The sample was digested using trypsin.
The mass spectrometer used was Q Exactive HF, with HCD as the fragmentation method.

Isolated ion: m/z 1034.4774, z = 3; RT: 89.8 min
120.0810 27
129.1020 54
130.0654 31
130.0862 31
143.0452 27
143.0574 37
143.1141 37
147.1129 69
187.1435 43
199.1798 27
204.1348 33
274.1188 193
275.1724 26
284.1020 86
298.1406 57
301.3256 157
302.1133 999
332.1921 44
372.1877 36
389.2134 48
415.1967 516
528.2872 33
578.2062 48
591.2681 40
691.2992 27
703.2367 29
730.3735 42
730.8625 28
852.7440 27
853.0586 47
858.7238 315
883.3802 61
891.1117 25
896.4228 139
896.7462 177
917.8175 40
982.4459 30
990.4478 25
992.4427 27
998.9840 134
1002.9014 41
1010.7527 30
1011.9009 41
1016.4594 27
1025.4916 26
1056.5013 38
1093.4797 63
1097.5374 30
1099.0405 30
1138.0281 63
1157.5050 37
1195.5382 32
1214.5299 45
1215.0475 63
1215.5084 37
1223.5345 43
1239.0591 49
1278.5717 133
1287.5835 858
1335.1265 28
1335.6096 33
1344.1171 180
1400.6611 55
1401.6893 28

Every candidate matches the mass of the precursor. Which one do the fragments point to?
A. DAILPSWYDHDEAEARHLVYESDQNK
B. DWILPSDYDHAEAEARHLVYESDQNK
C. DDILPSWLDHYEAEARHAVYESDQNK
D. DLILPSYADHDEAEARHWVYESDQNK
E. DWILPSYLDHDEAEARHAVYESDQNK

Which one? B, DWILPSDYDHAEAEARHLVYESDQNK. b and y ions matched: 6 for A, 18 for B, 6 for C, 5 for D and 13 for E.

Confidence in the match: near certain
Ion assignments:
  129.1020 y1-H2O
  130.0862 y1-NH3
  147.1129 y1
  274.1188 a2
  284.1020 b2-H2O
  302.1133 b2
  372.1877 y3-NH3
  389.2134 y3
  415.1967 b3
  528.2872 b4
  578.2062 internal PSDYD
  591.2681 y5
  730.3735 y12++
  883.3802 y7
  896.4228 y23+++
  982.4459 y8
  990.4478 b8
  998.9840 y17++
  1056.5013 y18++
  1138.0281 y19++
  1195.5382 y20++
  1239.0591 y21++
  1278.5717 y22-H2O++
  1287.5835 y22++
  1335.1265 y23-H2O++
  1335.6096 y23-NH3++
  1344.1171 y23++
  1400.6611 y24++